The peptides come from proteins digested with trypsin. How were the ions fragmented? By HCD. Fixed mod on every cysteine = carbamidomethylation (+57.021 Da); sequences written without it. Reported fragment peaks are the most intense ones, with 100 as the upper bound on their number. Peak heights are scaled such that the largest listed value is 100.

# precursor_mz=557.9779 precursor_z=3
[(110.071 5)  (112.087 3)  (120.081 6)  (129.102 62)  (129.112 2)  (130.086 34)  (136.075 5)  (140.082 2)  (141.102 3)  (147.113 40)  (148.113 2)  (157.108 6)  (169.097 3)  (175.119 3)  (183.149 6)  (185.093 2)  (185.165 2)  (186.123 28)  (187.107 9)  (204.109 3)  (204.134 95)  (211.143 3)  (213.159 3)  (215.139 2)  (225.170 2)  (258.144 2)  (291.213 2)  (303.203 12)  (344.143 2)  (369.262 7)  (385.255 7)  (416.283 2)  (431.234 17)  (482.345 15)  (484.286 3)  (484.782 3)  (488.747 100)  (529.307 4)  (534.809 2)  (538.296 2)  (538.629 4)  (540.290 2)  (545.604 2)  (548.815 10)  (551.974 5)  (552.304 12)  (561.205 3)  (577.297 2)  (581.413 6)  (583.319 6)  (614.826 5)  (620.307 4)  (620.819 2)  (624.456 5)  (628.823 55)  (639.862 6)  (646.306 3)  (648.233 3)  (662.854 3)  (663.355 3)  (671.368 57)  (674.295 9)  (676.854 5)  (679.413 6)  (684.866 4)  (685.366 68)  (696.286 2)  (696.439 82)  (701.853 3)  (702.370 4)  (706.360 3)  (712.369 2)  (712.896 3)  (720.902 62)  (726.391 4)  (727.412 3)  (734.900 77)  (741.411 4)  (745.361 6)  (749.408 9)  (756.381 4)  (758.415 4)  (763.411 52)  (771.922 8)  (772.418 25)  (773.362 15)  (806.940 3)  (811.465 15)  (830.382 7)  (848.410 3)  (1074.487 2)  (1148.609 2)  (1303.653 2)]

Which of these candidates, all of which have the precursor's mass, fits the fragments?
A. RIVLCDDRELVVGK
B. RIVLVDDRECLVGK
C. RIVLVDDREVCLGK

B.

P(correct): 99%
What each peak is: immonium R-NH3 (112.087) | y1-H2O (129.102) | a1 (129.112) | y1-NH3 (130.086) | y1 (147.113) | int(IV-CO) (185.165) | y2-H2O (186.123) | y2-NH3 (187.107) | y2 (204.134) | int(IV) (213.159) | b5²⁺ (291.213) | y3 (303.203) | b3 (369.262) | y4 (416.283) | y7²⁺ (431.234) | b4 (482.345) | b8²⁺ (484.286) | y8²⁺ (488.747) | b9-NH3²⁺ (540.290) | precursor-H2O³⁺ (551.974) | precursor-NH3³⁺ (552.304) | int(DREC) (561.205) | b5 (581.413) | b10-NH3²⁺ (620.307) | b10²⁺ (628.823) | b11-NH3²⁺ (676.854) | b6-NH3 (679.413) | b11²⁺ (685.366) | b6 (696.439) | b12-NH3²⁺ (726.391) | b12²⁺ (734.900) | y13-H2O²⁺ (749.408) | y13²⁺ (758.415) | b13²⁺ (763.411) | b7 (811.465) | y9-NH3 (1074.487)